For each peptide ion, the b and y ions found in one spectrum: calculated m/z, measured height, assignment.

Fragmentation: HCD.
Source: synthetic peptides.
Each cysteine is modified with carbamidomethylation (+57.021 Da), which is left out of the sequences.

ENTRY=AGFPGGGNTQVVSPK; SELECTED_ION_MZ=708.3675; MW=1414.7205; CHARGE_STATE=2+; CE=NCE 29
    1140.601 [12%] [y12]
    1043.548 [11%] [y11]
    986.527 [5%] [y10]
    929.505 [2%] [y9]
    872.484 [1%] [y8]
    758.441 [1%] [y7]
    657.393 [1%] [y6]
    644.338 [8%] [y13(2+)]
    570.804 [100%] [y12(2+)]
    529.334 [2%] [y5]
    430.266 [2%] [y4]
    331.198 [9%] [y3]
    276.134 [2%] [b3]
    244.166 [6%] [y2]
//

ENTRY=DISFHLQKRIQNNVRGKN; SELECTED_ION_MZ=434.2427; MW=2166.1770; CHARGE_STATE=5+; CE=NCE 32
    801.433 [3%] [y7]
    784.461 [17%] [y13(2+)]
    727.919 [34%] [y12(2+)]
    687.390 [3%] [y6]
    683.883 [4%] [b11(2+)]
    663.889 [14%] [y11(2+)]
    647.029 [5%] [y16(3+)]
    618.019 [5%] [y15(3+)]
    573.347 [5%] [y5]
    568.996 [100%] [y14(3+)]
    563.312 [56%] [b9(2+)]
    523.310 [58%] [y13(3+)]
    485.615 [11%] [y12(3+)]
    474.278 [16%] [y4]
    442.929 [5%] [y11(3+)]
    400.230 [2%] [y10(3+)]
    318.177 [2%] [y3]
    229.118 [14%] [b2]
    133.061 [37%] [y1]
//

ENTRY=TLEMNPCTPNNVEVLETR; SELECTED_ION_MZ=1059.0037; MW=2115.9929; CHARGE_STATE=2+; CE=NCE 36
    1642.785 [10%] [y14]
    1528.742 [86%] [y13]
    1431.690 [13%] [y12]
    1271.659 [21%] [y11]
    1170.611 [100%] [y10]
    1073.559 [8%] [y9]
    959.516 [12%] [y8]
    845.473 [9%] [y7]
    746.404 [19%] [y6]
    617.362 [21%] [y5]
    518.293 [10%] [y4]
    405.209 [11%] [y3]
    344.182 [32%] [b3]
    276.167 [30%] [y2]
    215.139 [41%] [b2]
    175.119 [11%] [y1]
//

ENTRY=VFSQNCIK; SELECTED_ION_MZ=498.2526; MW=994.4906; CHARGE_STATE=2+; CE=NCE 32
    896.429 [28%] [y7]
    749.361 [100%] [y6]
    662.329 [9%] [y5]
    534.270 [16%] [y4]
    448.718 [3%] [y7(2+)]
    420.228 [8%] [y3]
    375.184 [1%] [y6(2+)]
    334.176 [1%] [b3]
    260.197 [3%] [y2]
    247.144 [15%] [b2]
    147.113 [7%] [y1]
//

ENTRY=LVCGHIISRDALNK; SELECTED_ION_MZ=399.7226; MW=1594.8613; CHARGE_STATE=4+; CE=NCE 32
    1029.605 [27%] [y9]
    916.521 [50%] [y8]
    803.437 [28%] [y7]
    793.439 [4%] [b7]
    692.362 [75%] [y12(2+)]
    680.355 [3%] [b6]
    612.346 [57%] [y11(2+)]
    611.822 [8%] [b11(2+)]
    583.836 [31%] [y10(2+)]
    567.271 [14%] [b5]
    560.304 [4%] [y5]
    515.306 [42%] [y9(2+)]
    494.933 [13%] [y13(3+)]
    461.910 [100%] [y12(3+)]
    458.764 [34%] [y8(2+)]
    445.277 [9%] [y4]
    408.567 [12%] [y11(3+)]
    402.222 [14%] [y7(2+)]
    397.223 [8%] [b7(2+)]
    389.560 [36%] [y10(3+)]
    374.240 [8%] [y3]
    284.139 [14%] [b5(2+)]
    261.156 [37%] [y2]
    213.160 [14%] [b2]
    147.113 [51%] [y1]
//

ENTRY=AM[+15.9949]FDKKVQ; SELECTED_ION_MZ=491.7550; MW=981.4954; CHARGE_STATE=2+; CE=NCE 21
    836.433 [100%] [b7]
    764.430 [98%] [y6]
    737.365 [38%] [b6]
    617.362 [21%] [y5]
    502.335 [26%] [y4]
    481.175 [15%] [b4]
    456.236 [23%] [y7(2+)]
    418.720 [12%] [b7(2+)]
    382.719 [12%] [y6(2+)]
    366.148 [12%] [b3]
    246.145 [24%] [y2]
    219.080 [26%] [b2]
    147.076 [89%] [y1]
//

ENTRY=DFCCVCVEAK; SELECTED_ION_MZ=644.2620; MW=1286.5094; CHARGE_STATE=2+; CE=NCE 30
    1025.421 [80%] [y8]
    865.391 [100%] [y7]
    705.360 [60%] [y6]
    682.232 [2%] [b5]
    606.292 [68%] [y5]
    583.164 [2%] [b4]
    513.214 [64%] [y8(2+)]
    446.261 [18%] [y4]
    433.199 [2%] [y7(2+)]
    423.133 [21%] [b3]
    347.193 [24%] [y3]
    263.103 [31%] [b2]
    218.150 [31%] [y2]
    147.113 [17%] [y1]
//

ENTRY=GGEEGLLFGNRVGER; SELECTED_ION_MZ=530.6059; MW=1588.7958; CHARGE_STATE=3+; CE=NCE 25
    738.384 [9%] [y13(2+)]
    673.862 [65%] [y12(2+)]
    656.325 [2%] [b7]
    609.341 [100%] [y11(2+)]
    580.830 [17%] [y10(2+)]
    543.241 [3%] [b6]
    524.288 [53%] [y9(2+)]
    467.746 [34%] [y8(2+)]
    430.157 [2%] [b5]
    394.212 [14%] [y7(2+)]
    373.135 [7%] [b4]
    365.701 [1%] [y6(2+)]
    244.093 [13%] [b3]
    175.119 [1%] [y1]
    115.050 [10%] [b2]
//

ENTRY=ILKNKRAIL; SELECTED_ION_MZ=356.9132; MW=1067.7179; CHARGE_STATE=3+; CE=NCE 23
    714.462 [11%] [y6]
    600.419 [2%] [y5]
    478.324 [100%] [y8(2+)]
    469.313 [15%] [b4]
    421.782 [42%] [y7(2+)]
    412.777 [11%] [b7(2+)]
    357.735 [2%] [y6(2+)]
    227.175 [3%] [b2]
    132.102 [5%] [y1]
//

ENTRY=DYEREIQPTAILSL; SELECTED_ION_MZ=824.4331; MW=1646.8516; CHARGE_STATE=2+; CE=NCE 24
    1429.732 [6%] [b12]
    1316.648 [34%] [b11]
    1203.564 [32%] [b10]
    1132.527 [6%] [b9]
    934.427 [86%] [b7]
    842.498 [9%] [y8]
    806.368 [20%] [b6]
    758.886 [26%] [b13(2+)]
    715.370 [36%] [b12(2+)]
    714.440 [45%] [y7]
    658.828 [100%] [b11(2+)]
    602.286 [79%] [b10(2+)]
    566.767 [9%] [b9(2+)]
    516.339 [2%] [y5]
    516.243 [1%] [b8(2+)]
    467.717 [1%] [b7(2+)]
    445.302 [6%] [y4]
    332.218 [25%] [y3]
    219.134 [31%] [y2]
    132.102 [2%] [y1]
//

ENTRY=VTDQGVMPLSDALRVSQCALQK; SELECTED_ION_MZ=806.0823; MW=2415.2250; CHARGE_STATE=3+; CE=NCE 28
    1685.900 [3%] [y15]
    1273.704 [2%] [y11]
    1159.086 [6%] [y21(2+)]
    1108.562 [34%] [y20(2+)]
    1051.048 [13%] [y19(2+)]
    987.019 [79%] [y18(2+)]
    958.508 [24%] [y17(2+)]
    908.974 [100%] [y16(2+)]
    843.454 [99%] [y15(2+)]
    834.414 [3%] [y7]
    794.927 [2%] [y14(2+)]
    738.385 [5%] [y13(2+)]
    731.339 [3%] [b7]
    637.356 [3%] [y11(2+)]
    619.323 [2%] [y5]
    600.299 [8%] [b6]
    501.230 [10%] [b5]
    444.209 [6%] [b4]
    388.255 [4%] [y3]
    316.150 [5%] [b3]
    275.171 [6%] [y2]
    201.123 [17%] [b2]
    147.113 [5%] [y1]
//

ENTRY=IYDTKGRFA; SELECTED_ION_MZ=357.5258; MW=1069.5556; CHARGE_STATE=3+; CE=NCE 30
    794.416 [22%] [y7]
    679.389 [40%] [y6]
    578.341 [35%] [y5]
    479.243 [38%] [y8(2+)]
    450.246 [100%] [y4]
    397.711 [31%] [y7(2+)]
    393.224 [2%] [y3]
    392.182 [2%] [b3]
    340.198 [61%] [y6(2+)]
    289.674 [16%] [y5(2+)]
    277.155 [2%] [b2]
    237.123 [3%] [y2]
//

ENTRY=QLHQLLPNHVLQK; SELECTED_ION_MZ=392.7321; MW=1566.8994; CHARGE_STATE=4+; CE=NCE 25
    835.478 [8%] [y7]
    738.426 [8%] [y6]
    733.436 [2%] [b6]
    624.383 [12%] [y5]
    620.352 [8%] [b5]
    595.356 [2%] [y10(2+)]
    541.299 [1%] [b9(2+)]
    531.327 [2%] [y9(2+)]
    507.267 [4%] [b4]
    487.324 [12%] [y4]
    480.621 [3%] [y12(3+)]
    474.785 [10%] [y8(2+)]
    442.926 [6%] [y11(3+)]
    418.243 [100%] [y7(2+)]
    379.209 [7%] [b3]
    369.716 [6%] [y6(2+)]
    361.202 [8%] [b9(3+)]
    312.695 [6%] [y5(2+)]
    310.679 [2%] [b5(2+)]
    279.164 [6%] [y7(3+)]
    275.171 [4%] [y2]
    254.137 [1%] [b4(2+)]
    242.150 [5%] [b2]
    147.113 [10%] [y1]
//